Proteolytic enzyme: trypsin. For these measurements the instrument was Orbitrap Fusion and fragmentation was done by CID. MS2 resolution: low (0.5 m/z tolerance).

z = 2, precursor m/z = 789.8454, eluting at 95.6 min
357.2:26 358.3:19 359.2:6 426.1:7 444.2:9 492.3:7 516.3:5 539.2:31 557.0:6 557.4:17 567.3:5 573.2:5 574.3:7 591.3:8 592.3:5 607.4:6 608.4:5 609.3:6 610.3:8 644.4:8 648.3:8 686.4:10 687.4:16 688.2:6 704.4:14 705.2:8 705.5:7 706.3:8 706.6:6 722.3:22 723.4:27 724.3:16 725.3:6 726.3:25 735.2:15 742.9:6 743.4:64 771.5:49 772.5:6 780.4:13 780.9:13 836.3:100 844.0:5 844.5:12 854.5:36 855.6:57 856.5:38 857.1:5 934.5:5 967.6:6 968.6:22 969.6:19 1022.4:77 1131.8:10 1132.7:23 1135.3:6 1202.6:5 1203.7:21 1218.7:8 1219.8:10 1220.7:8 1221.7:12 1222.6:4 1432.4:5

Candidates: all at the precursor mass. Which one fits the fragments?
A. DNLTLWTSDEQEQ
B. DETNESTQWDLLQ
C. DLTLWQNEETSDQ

Answer: A
Ion matches (b and y): 10 for A, 1 for B and 1 for C.

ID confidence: 0.99
Assignments: 426.1 = b4-H2O+, 444.2 = b4+, 516.3 = y4-NH3+, 539.2 = b5-H2O+, 557.4 = b5+, 648.3 = y5+, 726.3 = b6-NH3+, 735.2 = y6+, 743.4 = b6+, 780.9 = prec-H2O++, 836.3 = y7+, 844.5 = b7+, 1022.4 = y8+, 1218.7 = y10-H2O+